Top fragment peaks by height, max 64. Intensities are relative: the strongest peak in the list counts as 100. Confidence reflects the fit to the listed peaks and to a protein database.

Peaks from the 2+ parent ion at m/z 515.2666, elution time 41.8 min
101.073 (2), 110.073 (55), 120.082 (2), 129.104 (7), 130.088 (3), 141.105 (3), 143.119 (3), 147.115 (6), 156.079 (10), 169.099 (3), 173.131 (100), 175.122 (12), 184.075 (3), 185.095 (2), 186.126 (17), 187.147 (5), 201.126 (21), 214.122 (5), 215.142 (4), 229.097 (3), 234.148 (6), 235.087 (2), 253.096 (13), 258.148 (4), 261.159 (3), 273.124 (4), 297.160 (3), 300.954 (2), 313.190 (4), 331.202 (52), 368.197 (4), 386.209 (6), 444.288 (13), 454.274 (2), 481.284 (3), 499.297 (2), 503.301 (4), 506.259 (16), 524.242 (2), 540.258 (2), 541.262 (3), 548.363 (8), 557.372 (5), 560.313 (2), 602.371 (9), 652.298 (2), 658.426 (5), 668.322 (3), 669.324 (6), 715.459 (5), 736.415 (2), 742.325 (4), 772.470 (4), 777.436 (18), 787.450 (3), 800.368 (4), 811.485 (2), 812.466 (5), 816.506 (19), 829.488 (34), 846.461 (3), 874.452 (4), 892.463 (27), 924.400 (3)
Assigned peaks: y_1 +R 175.12, y_4 +FIL 548.36, y_7 +GGD 777.44, y_8 +N[Deamidated] 892.46, b_2 +HN[Deamidated] 253.10, b_4++ +GG 184.08, b_7 +DFI 742.33, y_8-H2O 874.45, b_2-H2O 235.09, parent-H2O++ 506.26, imm(H) 110.07, imm(F) 120.08
Match: HN[Deamidated]GGDFILR - confident
Modified residues: deamidation on N2
Theoretical neutral mass: 1028.5039 Da
Share of listed intensity explained: 28%
Bonds covered: 6 of 8

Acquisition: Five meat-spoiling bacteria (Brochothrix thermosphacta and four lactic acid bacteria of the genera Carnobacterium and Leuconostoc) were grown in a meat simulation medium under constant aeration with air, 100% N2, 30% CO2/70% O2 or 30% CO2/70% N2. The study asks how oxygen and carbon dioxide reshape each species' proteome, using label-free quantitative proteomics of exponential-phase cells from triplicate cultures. Experimental condition: material: bacterial cells; medium: meat simulation medium; time: exponential growth phase. Digestion of the proteins employed trypsin. The fragmentation method was HCD, and the measurements were made on Q Exactive HF-X.